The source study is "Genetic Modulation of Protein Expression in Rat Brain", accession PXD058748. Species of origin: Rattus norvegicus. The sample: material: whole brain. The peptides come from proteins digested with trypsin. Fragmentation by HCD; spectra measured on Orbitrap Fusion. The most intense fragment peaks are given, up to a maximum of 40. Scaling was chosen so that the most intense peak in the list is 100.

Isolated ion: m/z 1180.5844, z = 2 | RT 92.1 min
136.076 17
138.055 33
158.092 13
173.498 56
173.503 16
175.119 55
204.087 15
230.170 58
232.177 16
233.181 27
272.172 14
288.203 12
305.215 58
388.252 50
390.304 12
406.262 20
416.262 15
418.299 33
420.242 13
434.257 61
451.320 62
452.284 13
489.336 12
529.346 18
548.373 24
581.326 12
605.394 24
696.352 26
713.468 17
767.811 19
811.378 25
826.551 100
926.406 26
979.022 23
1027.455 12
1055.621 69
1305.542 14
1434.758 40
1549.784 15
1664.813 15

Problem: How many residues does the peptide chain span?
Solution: 17 amino acid residues.

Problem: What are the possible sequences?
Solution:
1. [+304.2071]-EFDDDTYDNDIALLQLR	firm

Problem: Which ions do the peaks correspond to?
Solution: 136.076 -> imm. Y | 158.092 -> y1-NH3 | 175.119 -> y1 | 288.203 -> y2 | 305.215 -> cleaved tag | 406.262 -> a1 | 416.262 -> y3 | 434.257 -> b1 | 529.346 -> y4 | 581.326 -> b2 | 696.352 -> b3 | 713.468 -> y6 | 811.378 -> b4 | 826.551 -> y7 | 926.406 -> b5 | 1027.455 -> b6 | 1055.621 -> y9 | 1305.542 -> b8 | 1434.758 -> y12 | 1549.784 -> y13 | 1664.813 -> y14